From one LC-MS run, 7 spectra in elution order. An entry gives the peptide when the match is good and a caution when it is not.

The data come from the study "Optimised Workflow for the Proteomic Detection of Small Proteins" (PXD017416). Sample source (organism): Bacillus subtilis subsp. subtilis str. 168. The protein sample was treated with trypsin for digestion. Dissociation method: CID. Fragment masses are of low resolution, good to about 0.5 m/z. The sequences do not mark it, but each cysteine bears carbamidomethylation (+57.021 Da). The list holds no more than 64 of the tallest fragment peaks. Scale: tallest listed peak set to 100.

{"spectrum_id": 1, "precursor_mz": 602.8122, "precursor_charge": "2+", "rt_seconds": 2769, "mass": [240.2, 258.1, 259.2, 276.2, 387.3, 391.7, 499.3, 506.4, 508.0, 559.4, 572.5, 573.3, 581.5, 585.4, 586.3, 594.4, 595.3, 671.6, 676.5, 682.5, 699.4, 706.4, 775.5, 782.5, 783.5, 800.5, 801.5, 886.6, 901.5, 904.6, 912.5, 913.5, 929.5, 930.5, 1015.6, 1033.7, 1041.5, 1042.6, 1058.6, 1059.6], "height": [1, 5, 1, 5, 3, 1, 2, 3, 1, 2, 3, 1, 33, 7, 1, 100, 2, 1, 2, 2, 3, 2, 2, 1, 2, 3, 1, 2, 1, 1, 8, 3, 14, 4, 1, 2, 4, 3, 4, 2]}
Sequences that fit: {"(+43.01)-REGLSLTEEK": "80%"}
Observed mass: 1203.610 Da
Assignments: {"b8": 929.5, "b8-NH3": 912.5, "y2": 276.2, "b9-NH3": 1041.5, "b9": 1058.6, "b8 M+1": 930.5, "b8-NH3 M+1": 913.5, "b7": 800.5, "b6": 699.4, "y4": 506.4, "y3-H2O": 387.3, "b9-NH3 M+1": 1042.6, "b9 M+1": 1059.6, "y6": 706.4, "b7-H2O": 782.5}

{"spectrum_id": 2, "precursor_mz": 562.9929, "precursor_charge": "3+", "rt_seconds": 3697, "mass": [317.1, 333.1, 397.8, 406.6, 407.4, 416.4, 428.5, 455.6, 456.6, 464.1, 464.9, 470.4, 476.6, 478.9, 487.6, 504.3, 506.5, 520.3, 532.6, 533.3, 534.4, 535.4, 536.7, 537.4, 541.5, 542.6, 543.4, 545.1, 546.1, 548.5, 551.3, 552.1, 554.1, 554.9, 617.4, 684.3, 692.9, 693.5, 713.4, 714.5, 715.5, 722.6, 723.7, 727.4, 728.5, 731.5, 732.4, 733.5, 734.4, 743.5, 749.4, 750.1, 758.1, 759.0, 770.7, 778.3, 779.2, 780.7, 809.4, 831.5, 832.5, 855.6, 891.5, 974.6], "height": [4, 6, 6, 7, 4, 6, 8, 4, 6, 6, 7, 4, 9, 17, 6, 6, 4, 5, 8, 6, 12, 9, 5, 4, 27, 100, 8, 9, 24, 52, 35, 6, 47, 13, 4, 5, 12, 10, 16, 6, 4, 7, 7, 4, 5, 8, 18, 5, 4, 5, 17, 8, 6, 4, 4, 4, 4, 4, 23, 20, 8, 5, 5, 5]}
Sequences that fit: none found
Observed mass: 1685.957 Da

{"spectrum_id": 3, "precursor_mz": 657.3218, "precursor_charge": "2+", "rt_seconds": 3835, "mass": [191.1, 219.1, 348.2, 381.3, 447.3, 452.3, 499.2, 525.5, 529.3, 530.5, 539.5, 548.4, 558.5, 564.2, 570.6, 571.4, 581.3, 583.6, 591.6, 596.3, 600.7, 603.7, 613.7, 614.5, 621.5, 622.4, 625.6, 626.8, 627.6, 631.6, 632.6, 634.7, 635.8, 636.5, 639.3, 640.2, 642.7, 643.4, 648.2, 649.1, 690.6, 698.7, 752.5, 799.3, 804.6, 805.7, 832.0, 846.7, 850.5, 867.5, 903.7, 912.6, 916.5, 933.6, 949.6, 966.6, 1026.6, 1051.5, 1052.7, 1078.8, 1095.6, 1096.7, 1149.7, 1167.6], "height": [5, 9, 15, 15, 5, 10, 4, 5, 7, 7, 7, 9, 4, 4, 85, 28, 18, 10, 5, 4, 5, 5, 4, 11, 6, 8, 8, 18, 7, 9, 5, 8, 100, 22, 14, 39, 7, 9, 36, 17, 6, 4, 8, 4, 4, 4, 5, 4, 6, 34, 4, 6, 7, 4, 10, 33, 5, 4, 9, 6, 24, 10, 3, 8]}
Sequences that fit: {"AFEVDK(+43.01)EAYAK": "90%"}
Molecular formula: C59H88N14O20
Precursor mass error: -0.7 ppm
Taxon: Bacillus subtilis
Observed mass: 1312.629 Da
Residues whose order the peaks leave open: A1-F2, Y9-A10
Assignments: {"p-H2O++": 648.2, "y7": 867.5, "y8": 966.6, "y9": 1095.6, "y5": 581.3, "y3": 381.3, "b3": 348.2, "y8-NH3": 949.6, "y9 M+1": 1096.7, "y4": 452.3, "b2": 219.1, "y9++": 548.4, "y6": 752.5, "b10": 1167.6, "b8-NH3": 916.5, "y7-NH3": 850.5, "b4": 447.3, "a2": 191.1, "b8": 933.6, "b10-H2O": 1149.7}

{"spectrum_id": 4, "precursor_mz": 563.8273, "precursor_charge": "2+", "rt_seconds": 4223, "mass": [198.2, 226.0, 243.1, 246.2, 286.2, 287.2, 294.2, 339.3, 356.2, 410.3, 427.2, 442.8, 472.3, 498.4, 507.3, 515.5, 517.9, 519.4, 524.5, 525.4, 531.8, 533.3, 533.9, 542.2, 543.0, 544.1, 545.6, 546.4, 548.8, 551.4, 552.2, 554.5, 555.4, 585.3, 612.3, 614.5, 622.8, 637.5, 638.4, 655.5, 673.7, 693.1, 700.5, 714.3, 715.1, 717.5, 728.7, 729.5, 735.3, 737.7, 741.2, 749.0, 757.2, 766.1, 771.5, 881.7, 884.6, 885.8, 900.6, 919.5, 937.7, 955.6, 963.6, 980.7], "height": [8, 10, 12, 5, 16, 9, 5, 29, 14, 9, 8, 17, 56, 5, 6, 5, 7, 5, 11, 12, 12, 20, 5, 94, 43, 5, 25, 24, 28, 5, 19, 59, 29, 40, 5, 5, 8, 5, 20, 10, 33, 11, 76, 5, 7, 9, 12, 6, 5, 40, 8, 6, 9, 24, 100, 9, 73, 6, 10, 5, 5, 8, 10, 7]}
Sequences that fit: {"K(+43.01)ALADLPEVK": "60%", "(+43.01)-KALADLPEVK": "30%"}
Same sequence; the site is what is uncertain.
Taxon: Bacillus subtilis
Observed mass: 1125.640 Da
Assignments, assuming the first: {"y7": 771.5, "b5": 542.2, "y6": 700.5, "y8": 884.6, "p-H2O++": 554.5, "y4": 472.3, "b5 M+1": 543.0, "y5": 585.3, "b3-NH3": 339.3, "b6-NH3": 638.4, "y8++": 442.8, "b3": 356.2, "b2": 243.1, "b2-NH3": 226.0, "b9-NH3": 963.6, "b6": 655.5, "b4-NH3": 410.3, "y9": 955.6, "b4": 427.2, "b9": 980.7, "y8 M+1": 885.8, "y2": 246.2, "b6-H2O": 637.5, "b7-NH3": 735.3, "y9-H2O": 937.7}

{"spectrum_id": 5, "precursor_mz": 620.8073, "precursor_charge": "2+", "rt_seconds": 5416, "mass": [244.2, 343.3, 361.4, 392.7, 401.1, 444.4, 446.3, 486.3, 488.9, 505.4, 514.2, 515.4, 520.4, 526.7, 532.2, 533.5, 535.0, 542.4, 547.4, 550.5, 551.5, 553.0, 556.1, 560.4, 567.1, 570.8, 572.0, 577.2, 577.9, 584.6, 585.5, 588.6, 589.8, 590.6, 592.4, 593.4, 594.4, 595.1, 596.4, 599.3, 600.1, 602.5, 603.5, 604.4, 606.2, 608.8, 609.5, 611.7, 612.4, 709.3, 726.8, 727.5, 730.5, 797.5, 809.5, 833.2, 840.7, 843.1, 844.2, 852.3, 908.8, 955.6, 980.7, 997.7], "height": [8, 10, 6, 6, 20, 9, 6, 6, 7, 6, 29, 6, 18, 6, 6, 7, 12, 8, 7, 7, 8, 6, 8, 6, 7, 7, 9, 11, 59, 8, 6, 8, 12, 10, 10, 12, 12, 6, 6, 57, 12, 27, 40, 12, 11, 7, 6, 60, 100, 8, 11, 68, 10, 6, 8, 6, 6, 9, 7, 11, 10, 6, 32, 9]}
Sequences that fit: {"(+43.01)-ELDLPDAPAEK": "85%"}
Molecular formula: C53H85N13O21
Precursor mass error: +1.4 ppm
Taxon: Bacillus subtilis
Observed mass: 1239.600 Da
Residues whose order the peaks leave open: P5-A7, P8-K11
Assignments: {"y7": 727.5, "p-H2O++": 611.7, "b4": 514.2, "b3": 401.1, "b5-H2O": 593.4, "y10++": 535.0, "y4": 444.4, "y8": 840.7, "b7": 797.5, "a4": 486.3, "y9": 955.6}

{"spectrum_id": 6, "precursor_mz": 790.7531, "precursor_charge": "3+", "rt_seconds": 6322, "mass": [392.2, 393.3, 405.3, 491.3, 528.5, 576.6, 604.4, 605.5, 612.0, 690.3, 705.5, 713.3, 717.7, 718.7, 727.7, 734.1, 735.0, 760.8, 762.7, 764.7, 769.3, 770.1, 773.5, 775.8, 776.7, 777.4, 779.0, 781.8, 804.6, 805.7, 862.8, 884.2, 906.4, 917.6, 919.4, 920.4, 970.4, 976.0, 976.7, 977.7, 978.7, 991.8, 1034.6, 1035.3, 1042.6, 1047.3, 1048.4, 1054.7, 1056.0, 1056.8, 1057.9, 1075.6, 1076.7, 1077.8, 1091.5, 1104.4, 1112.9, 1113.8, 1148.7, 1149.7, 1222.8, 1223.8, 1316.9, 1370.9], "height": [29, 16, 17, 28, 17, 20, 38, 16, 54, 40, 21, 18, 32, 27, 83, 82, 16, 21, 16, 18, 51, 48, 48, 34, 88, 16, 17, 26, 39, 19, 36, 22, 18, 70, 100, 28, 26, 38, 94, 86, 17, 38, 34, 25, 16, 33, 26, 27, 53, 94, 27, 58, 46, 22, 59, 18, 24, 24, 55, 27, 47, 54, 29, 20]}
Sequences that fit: {"(+43.01)-TLYVQRDQTPAHLSLSQELK": "80%"}
Observed mass: 2369.237 Da
Assignments: {"b7": 919.4, "b12++": 727.7, "y8": 917.6, "b9": 1148.7, "y11++": 612.0, "b18++": 1056.0, "y11": 1222.8, "y7": 804.6, "y17++": 976.0, "y5": 604.4, "b17++": 991.8, "b11": 1316.9, "b7 M+1": 920.4, "b9 M+1": 1149.7, "y9": 1054.7, "b19++": 1112.9, "b15++": 884.2, "y7 M+1": 805.7, "y5 M+1": 605.5}

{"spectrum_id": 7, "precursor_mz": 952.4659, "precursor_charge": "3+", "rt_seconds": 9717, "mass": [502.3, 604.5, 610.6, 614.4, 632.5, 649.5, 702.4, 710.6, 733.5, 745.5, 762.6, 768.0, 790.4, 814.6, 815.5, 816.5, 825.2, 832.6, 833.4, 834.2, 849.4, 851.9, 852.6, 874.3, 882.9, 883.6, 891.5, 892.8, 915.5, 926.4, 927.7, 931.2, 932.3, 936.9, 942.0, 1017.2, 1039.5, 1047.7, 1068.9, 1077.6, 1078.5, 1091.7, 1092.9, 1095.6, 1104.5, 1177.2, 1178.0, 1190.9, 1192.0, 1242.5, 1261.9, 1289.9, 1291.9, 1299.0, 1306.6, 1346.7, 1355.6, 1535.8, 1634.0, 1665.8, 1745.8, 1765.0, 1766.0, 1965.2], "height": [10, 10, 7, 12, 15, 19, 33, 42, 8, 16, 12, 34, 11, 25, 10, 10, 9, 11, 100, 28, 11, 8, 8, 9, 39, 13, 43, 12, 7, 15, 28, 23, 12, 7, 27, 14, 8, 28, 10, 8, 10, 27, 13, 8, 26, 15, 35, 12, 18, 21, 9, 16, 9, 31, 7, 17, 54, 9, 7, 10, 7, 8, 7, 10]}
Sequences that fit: {"(+43.01)-GEKPNTYPFDNIDMVSIEIFELLQ": "40%", "GEK(+43.01)PNTYPFDNIDMVSIEIFELLQ": "10%"}
Same sequence; the site is what is uncertain.
Observed mass: 2854.376 Da
Assignments, assuming the first: {"b7 or b14++": 833.4, "b23++": 1355.6, "y7": 891.5, "b12++": 710.6, "b15++": 882.9, "b20++": 1178.0, "b13++": 768.0, "b22++": 1299.0, "b18++": 1047.7, "y9": 1091.7, "b19++": 1104.5, "b21++": 1242.5, "y5": 649.5, "b22-H2O++": 1289.9, "y6-NH3": 745.5, "b16++": 926.4, "y6": 762.6, "y10": 1190.9, "b14": 1665.8, "y4": 502.3, "b17": 1965.2, "b9": 1077.6, "b15": 1765.0, "b15 M+1": 1766.0, "b11": 1306.6}